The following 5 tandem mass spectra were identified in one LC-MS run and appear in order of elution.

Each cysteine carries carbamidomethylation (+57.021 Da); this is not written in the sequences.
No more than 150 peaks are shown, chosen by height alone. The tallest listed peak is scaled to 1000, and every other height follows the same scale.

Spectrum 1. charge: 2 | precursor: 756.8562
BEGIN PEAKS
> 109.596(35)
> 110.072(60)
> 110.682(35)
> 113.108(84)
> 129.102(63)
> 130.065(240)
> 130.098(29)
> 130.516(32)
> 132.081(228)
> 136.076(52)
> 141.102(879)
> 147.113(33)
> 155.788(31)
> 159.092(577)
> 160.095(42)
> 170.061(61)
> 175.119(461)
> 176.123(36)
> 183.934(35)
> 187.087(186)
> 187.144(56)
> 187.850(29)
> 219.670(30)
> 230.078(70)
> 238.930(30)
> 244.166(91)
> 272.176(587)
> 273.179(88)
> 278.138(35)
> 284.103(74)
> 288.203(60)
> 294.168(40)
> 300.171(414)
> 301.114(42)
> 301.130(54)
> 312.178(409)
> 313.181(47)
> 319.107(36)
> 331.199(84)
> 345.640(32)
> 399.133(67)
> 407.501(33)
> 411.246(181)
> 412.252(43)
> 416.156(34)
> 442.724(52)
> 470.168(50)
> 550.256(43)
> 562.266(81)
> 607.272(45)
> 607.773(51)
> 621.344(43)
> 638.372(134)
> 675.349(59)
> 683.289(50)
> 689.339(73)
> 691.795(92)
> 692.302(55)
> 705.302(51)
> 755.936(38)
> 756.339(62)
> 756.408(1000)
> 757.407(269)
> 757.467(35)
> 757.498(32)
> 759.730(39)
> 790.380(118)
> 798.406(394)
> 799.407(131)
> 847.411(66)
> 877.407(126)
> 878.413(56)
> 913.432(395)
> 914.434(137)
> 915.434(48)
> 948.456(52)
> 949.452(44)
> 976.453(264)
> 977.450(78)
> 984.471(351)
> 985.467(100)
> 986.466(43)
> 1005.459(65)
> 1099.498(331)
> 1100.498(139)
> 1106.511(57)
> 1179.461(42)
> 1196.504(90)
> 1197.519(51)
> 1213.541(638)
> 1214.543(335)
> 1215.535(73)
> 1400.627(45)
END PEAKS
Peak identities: y1 (175.12) | y2 (312.18) | y3 (411.25) | y5 (638.37) | y6 (798.41) | y7 (913.43) | y8 (984.47) | y9 (1099.50) | y9^2+ (550.26) | y10 (1213.54) | y10^2+ (607.27) | b2 (300.17) | y2-H2O (294.17) | y5-NH3 (621.34) | y10-NH3 (1196.50) | y11-NH3^2+ (691.80) | a2 (272.18) | int(ND) (230.08) | int(NDA) (301.11) | int(WN) (301.13) | int(WND) (416.16) | immonium H (110.07) | immonium W (159.09) | immonium W iso1 (160.10) | y1 iso1 (176.12) | a2 iso1 (273.18) | y2 iso1 (313.18) | y3 iso1 (412.25) | y10^2+ iso1 (607.77) | y11-NH3^2+ iso1 (692.30) | y6 iso1 (799.41) | y7 iso1 (914.43) | y7 iso2 (915.43) | y8 iso1 (985.47) | y8 iso2 (986.47) | y9 iso1 (1100.50) | y10 iso1 (1214.54)
Possible sequences: {"LWNDADCNLVHR": "98%"}

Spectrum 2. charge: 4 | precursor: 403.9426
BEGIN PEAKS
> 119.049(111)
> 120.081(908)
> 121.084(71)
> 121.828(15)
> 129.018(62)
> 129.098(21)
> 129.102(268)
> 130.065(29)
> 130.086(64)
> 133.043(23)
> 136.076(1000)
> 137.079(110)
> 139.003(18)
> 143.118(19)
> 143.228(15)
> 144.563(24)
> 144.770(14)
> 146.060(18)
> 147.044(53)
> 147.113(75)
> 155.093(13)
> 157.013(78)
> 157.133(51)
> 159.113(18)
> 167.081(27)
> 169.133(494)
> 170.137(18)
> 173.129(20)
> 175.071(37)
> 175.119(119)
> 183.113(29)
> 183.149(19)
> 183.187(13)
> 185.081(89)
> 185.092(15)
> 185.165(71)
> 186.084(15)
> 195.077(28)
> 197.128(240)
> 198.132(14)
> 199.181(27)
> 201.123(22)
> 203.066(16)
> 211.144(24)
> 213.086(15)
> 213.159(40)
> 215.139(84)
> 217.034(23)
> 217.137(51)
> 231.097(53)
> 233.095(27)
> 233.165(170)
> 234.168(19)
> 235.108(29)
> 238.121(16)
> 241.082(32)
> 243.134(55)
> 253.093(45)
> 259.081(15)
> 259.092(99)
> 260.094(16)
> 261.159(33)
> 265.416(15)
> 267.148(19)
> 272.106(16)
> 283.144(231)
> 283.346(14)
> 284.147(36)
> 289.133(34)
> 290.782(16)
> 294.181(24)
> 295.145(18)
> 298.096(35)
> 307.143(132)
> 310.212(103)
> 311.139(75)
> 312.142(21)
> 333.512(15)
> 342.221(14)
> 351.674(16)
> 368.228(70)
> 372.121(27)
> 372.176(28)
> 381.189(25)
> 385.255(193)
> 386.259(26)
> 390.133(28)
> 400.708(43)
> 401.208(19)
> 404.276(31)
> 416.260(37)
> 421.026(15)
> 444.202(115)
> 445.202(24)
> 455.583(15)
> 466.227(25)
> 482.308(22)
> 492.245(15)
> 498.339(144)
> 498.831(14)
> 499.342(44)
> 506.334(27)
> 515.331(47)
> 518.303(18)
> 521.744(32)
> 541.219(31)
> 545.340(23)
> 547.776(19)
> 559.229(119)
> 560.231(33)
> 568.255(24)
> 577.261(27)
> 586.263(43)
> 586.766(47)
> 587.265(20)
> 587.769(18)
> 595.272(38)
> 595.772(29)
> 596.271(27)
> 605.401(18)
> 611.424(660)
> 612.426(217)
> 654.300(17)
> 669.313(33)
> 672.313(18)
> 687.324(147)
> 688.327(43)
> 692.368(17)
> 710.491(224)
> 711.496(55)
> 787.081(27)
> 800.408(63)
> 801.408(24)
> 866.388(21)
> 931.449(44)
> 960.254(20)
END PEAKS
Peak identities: y1 (147.11) | y2 (307.14) | y3 (444.20) | y4 (559.23) | y5 (687.32) | y6 (800.41) | y6^2+ (400.71) | y7 (931.45) | y7^2+ (466.23) | y9^2+ (595.27) | b2 (311.14) | y1-H2O (129.10) | y1-NH3 (130.09) | y2-H2O (289.13) | y4-H2O (541.22) | y5-H2O (669.31) | y8-H2O^2+ (521.74) | y9-H2O^2+ (586.26) | a2 (283.14) | int(EEM-H2O) (372.12) | int(IEE) (372.18) | int(KDH) (381.19) | int(EEM) (390.13) | immonium F (120.08) | immonium C(cam) (133.04) | immonium Y (136.08) | immonium F iso1 (121.08) | immonium Y iso1 (137.08) | a2 iso1 (284.15) | b2 iso1 (312.14) | y6^2+ iso1 (401.21) | y3 iso1 (445.20) | y4 iso1 (560.23) | y9-H2O^2+ iso1 (586.77) | y9-H2O^2+ iso2 (587.27) | y9-H2O^2+ iso3 (587.77) | y9^2+ iso1 (595.77) | y9^2+ iso2 (596.27) | y5 iso1 (688.33) | y6 iso1 (801.41)
Possible sequences: {"YFIEEMIKDHCK": "99%"}

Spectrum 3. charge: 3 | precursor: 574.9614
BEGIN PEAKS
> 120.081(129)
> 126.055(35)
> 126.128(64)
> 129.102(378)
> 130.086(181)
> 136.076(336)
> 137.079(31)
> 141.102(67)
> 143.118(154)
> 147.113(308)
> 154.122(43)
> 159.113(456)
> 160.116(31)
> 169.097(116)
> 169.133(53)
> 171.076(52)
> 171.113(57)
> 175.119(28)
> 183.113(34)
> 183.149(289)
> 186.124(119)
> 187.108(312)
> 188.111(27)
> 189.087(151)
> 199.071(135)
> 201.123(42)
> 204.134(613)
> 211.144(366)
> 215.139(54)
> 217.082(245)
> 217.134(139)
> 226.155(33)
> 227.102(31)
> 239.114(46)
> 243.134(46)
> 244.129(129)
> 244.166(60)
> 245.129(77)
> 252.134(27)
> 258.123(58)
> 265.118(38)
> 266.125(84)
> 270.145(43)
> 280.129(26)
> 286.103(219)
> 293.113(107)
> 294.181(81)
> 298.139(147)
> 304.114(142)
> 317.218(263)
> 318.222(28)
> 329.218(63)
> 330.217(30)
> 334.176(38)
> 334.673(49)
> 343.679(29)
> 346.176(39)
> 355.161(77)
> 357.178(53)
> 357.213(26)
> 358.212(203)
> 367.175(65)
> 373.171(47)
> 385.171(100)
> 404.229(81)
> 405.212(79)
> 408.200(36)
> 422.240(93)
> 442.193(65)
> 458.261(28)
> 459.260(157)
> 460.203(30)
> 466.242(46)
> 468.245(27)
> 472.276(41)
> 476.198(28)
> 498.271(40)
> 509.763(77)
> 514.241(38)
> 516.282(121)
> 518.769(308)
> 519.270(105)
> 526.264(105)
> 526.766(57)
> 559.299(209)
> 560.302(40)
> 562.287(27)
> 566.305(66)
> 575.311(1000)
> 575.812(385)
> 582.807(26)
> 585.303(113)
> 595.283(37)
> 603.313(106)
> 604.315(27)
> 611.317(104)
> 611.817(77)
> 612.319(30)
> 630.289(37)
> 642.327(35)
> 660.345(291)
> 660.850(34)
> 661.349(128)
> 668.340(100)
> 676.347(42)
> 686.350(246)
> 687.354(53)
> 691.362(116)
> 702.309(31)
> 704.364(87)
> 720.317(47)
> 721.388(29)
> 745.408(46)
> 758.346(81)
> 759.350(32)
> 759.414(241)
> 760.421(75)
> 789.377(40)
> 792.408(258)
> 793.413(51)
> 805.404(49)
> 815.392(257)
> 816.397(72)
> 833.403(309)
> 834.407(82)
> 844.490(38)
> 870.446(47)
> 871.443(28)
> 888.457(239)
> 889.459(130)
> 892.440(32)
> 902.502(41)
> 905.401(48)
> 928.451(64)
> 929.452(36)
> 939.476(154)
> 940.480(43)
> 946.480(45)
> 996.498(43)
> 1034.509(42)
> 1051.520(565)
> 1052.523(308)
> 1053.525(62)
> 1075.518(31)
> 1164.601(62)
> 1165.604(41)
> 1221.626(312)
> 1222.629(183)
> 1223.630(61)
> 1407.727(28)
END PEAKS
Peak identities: y1 (147.11) | y2 (294.18) | y3 (422.24) | y4 (559.30) | y5 (660.35) | y6 (759.41) | y7 (888.46) | y8 (1051.52) | y8^2+ (526.26) | y9^2+ (582.81) | y10 (1221.63) | y10^2+ (611.32) | y12 (1407.73) | y12^2+ (704.36) | b2 (187.11) | y1-H2O (129.10) | y1-NH3 (130.09) | y3-H2O (404.23) | y3-NH3 (405.21) | y7-H2O (870.45) | b2-H2O (169.10) | b3-H2O (298.14) | b4-H2O (385.17) | a2 (159.11) | int(SVG) (244.13) | int(SES-H2O) (286.10) | int(SES) (304.11) | int(GIY) (334.18) | int(SVGI) (357.21) | int(THQ) (367.18) | int(ESVG) (373.17) | int(VTHQ) (466.24) | int(THQF) (514.24) | immonium F (120.08) | immonium Y (136.08) | immonium Y iso1 (137.08) | a2 iso1 (160.12) | b2 iso1 (188.11) | y8^2+ iso1 (526.77) | y4 iso1 (560.30) | y10^2+ iso1 (611.82) | y10^2+ iso2 (612.32) | y5 iso1 (661.35) | y6 iso1 (760.42) | y7-H2O iso1 (871.44) | y7 iso1 (889.46) | y8 iso1 (1052.52) | y8 iso2 (1053.53) | y10 iso1 (1222.63) | y10 iso2 (1223.63)
Possible sequences: {"VSESVGIYEVTHQFK": "99%"}

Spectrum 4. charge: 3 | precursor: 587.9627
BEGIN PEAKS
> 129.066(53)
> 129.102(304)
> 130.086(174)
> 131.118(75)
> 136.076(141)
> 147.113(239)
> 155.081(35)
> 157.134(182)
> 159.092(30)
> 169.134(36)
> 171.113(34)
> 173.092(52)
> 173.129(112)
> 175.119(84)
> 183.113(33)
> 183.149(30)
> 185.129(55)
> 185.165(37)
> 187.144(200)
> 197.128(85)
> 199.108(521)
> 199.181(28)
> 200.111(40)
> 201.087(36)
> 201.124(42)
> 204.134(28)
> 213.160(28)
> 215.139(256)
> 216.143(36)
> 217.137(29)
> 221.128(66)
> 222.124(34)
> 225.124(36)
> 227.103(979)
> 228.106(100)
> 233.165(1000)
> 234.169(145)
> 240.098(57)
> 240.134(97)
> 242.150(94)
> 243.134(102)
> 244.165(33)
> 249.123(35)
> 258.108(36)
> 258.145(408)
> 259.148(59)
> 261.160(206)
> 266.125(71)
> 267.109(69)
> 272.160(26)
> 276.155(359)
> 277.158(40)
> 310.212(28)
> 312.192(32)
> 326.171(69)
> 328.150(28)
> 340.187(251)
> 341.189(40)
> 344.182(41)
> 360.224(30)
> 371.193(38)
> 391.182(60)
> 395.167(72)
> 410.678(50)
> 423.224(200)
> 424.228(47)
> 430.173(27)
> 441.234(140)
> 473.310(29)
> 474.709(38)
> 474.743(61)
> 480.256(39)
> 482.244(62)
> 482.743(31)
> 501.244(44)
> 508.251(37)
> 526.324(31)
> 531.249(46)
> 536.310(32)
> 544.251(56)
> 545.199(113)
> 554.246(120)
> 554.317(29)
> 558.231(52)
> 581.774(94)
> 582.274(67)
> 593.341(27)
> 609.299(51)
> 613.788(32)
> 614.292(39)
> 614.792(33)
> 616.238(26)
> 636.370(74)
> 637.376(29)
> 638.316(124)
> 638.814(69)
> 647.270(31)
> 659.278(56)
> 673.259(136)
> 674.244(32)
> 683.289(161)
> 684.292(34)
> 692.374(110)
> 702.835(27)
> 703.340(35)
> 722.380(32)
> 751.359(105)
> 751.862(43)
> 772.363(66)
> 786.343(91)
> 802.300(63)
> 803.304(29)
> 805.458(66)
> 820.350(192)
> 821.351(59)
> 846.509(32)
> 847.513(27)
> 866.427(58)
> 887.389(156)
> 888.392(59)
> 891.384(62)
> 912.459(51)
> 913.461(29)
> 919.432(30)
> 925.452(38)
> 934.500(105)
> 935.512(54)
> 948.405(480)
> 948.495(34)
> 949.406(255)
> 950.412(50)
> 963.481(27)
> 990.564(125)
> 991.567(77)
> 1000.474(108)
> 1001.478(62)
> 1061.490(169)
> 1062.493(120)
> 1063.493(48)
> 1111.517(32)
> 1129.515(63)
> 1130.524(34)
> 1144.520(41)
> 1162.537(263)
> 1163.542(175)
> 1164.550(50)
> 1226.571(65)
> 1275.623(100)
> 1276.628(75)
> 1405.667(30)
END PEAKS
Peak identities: y1 (147.11) | y2 (276.16) | y3 (391.18) | y4 (554.25) | y5 (683.29) | y6 (820.35) | y6^2+ (410.68) | y7 (891.38) | y8 (948.41) | y8^2+ (474.71) | y9 (1061.49) | y9^2+ (531.25) | y10 (1162.54) | y10^2+ (581.77) | y11 (1275.62) | y11^2+ (638.32) | y12^2+ (702.84) | y13^2+ (751.36) | y13^3+ (501.24) | b2 (261.16) | y1-H2O (129.10) | y1-NH3 (130.09) | y2-H2O (258.15) | y10-H2O (1144.52) | a2 (233.17) | int(GAH) (266.13) | int(TIG) (272.16) | int(EIT-H2O) (326.17) | int(LPE) (340.19) | int(EIT) (344.18) | int(GAHE) (395.17) | int(HEY) (430.17) | int(PEIT) (441.23) | int(HEYD) (545.20) | int(PEITI) (554.32) | immonium Y (136.08) | a2 iso1 (234.17) | y2-H2O iso1 (259.15) | y2 iso1 (277.16) | int(LPE) iso1 (341.19) | y10^2+ iso1 (582.27) | y11^2+ iso1 (638.81) | y5 iso1 (684.29) | y12^2+ iso1 (703.34) | y13^2+ iso1 (751.86) | y6 iso1 (821.35) | y8 iso1 (949.41) | y8 iso2 (950.41) | y9 iso1 (1062.49) | y9 iso2 (1063.49) | y10 iso1 (1163.54) | y10 iso2 (1164.55) | y11 iso1 (1276.63)
Possible sequences: {"FLPEITIGAHEYDEK": "99%"}
Likely co-fragmented peptide: LQEIFGEAIR (2+), giving y1 (175.12) | b2 (242.15) | b3 (371.19) | y6 (692.37) | y7 (805.46) | y8 (934.50)

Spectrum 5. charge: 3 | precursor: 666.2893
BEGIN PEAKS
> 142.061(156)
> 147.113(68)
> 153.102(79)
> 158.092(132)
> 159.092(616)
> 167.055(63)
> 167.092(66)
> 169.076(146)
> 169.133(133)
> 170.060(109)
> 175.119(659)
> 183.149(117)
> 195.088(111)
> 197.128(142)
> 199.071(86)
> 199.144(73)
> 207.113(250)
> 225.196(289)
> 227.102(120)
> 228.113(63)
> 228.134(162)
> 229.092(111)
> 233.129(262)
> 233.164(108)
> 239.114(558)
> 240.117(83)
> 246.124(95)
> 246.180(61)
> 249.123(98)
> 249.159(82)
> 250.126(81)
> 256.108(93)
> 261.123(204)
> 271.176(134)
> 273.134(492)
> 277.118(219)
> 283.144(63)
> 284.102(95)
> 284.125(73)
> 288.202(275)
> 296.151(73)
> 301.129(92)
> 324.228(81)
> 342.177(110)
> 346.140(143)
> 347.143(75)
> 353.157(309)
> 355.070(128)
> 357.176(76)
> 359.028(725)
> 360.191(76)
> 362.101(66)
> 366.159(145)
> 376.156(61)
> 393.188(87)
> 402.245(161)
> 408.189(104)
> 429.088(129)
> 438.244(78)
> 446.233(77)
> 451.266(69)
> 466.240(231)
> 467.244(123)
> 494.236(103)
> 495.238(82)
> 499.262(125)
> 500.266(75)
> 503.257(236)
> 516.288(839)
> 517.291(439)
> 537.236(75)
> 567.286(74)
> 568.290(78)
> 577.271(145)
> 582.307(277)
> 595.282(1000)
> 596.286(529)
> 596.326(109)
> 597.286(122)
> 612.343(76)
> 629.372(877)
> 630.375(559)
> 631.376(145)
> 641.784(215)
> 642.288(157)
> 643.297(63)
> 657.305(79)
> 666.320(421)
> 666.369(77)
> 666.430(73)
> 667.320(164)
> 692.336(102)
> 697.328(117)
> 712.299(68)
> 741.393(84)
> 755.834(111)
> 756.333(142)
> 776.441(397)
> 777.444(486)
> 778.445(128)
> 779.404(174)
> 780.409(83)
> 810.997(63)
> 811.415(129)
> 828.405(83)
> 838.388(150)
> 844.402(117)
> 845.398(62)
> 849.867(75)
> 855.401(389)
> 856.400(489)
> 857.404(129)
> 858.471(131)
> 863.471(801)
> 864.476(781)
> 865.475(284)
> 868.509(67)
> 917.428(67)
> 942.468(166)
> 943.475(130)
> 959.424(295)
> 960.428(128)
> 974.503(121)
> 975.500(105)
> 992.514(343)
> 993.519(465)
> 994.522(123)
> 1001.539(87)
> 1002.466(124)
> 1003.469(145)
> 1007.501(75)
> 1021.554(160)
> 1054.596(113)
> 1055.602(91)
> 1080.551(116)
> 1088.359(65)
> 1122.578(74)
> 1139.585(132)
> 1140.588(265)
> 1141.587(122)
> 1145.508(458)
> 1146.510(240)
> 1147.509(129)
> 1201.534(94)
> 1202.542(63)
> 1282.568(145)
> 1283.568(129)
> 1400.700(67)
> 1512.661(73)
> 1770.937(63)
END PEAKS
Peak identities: y1 (175.12) | y2 (288.20) | y3 (451.27) | y4 (582.31) | y5 (697.33) | y6 (844.40) | y7 (959.42) | y8 (1145.51) | y9 (1282.57) | y9^2+ (641.78) | y11^2+ (755.83) | b2 (301.13) | y1-NH3 (158.09) | y2-NH3 (271.18) | y4-NH3^2+ (283.14) | b2-NH3 (284.10) | a2 (273.13) | int(GEP) (284.13) | int(PMH) (366.16) | immonium W (159.09) | y9^2+ iso1 (642.29) | y11^2+ iso1 (756.33) | y6 iso1 (845.40) | y7 iso1 (960.43) | y8 iso1 (1146.51) | y8 iso2 (1147.51) | y9 iso1 (1283.57)
Possible sequences: {"NWGEPMHWDFDMYIR": "99%"}

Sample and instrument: This sample is of Dicentrarchus labrax origin. Sample details: material: liver; time: 85 days of feeding. Proteolysis: trypsin. Instrument = Q Exactive.